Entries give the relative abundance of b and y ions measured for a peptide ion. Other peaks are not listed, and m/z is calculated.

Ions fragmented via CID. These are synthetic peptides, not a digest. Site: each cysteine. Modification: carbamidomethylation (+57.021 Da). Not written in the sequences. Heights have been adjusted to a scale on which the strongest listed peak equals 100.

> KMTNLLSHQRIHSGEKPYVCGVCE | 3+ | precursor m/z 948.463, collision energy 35
308.091;13 y2
407.159;2 y3
464.181;1 y4
556.249;2 y9 2+
588.317;2 b5
605.330;5 b10 2+
624.212;12 y5
649.281;2 y11 2+
661.872;9 b11 2+
692.797;3 y12 2+
701.401;7 b6
723.280;6 y6
730.401;21 b12 2+
761.327;6 y13 2+
773.917;15 b13 2+
788.433;14 b7
802.428;8 b14 2+
817.869;5 y14 2+
866.949;37 b15 2+
886.343;4 y7
895.919;7 y15 2+
925.492;15 b8
930.997;90 b16 2+
959.949;3 y16 2+
979.523;3 b17 2+
983.396;29 y8
1028.478;14 y17 2+
1053.551;3 b9
1061.055;15 b18 2+
1071.994;32 y18 2+
1110.589;62 b19 2+
1111.491;21 y9
1128.536;33 y19 2+
1185.078;8 y20 2+
1190.604;20 b20 2+
1209.652;5 b10
1219.115;14 b21 2+
1240.534;4 y10
1242.100;6 y21 2+
1268.649;100 b22 2+
1292.623;35 y22 2+
1297.555;8 y11
1322.736;5 b11
1348.665;3 b23 2+
1358.144;29 y23 2+
1384.587;9 y12
1459.795;3 b12
1521.646;3 y13
1546.827;1 b13
1732.891;2 b15

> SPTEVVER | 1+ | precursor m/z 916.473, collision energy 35
286.140;3 b3
304.162;4 y2
403.230;4 y3
415.182;31 b4
502.298;100 y4
514.251;53 b5
613.319;37 b6
631.341;19 y5
732.389;50 y6
742.362;17 b7
829.441;9 y7

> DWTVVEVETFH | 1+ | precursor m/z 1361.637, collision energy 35
403.161;3 b3
404.193;8 y3
502.230;10 b4
533.235;33 y4
601.298;18 b5
632.304;44 y5
730.341;62 b6
761.346;37 y6
829.409;70 b7
860.415;39 y7
958.452;48 b8
959.483;18 y8
1059.499;76 b9
1060.531;27 y9
1206.568;25 b10
1246.610;100 y10

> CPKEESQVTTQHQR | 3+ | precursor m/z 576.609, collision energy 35
175.119;4 y1
220.622;4 y3 2+
258.091;8 b2
303.178;26 y2
335.175;5 y5 2+
366.155;4 b6 2+
386.186;35 b3
430.184;14 b7 2+
435.233;16 y7 2+
440.236;42 y3
479.719;17 b8 2+
499.262;12 y8 2+
515.228;12 b4
530.242;10 b9 2+
542.778;19 y9 2+
568.295;48 y4
580.766;1 b10 2+
607.300;9 y10 2+
644.271;17 b5
669.343;53 y5
671.821;21 y11 2+
713.325;23 b12 2+
731.303;5 b6
735.868;45 y12 2+
770.390;100 y6
777.354;12 b13 2+
784.395;8 y13 2+
859.361;35 b7
869.459;14 y7
958.430;16 b8
1059.478;5 b9
1288.584;1 b11

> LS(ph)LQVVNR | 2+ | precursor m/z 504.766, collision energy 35
175.119;11 y1
244.153;9 y4 2+
281.090;8 b2
289.162;35 y2
308.182;2 y5 2+
364.724;8 y6 2+
388.230;63 y3
394.174;3 b3
448.223;36 y7 2+
487.299;100 y4
522.232;11 b4
615.357;26 y5
621.301;18 b5
720.369;4 b6
728.441;14 y6
834.412;3 b7
895.440;3 y7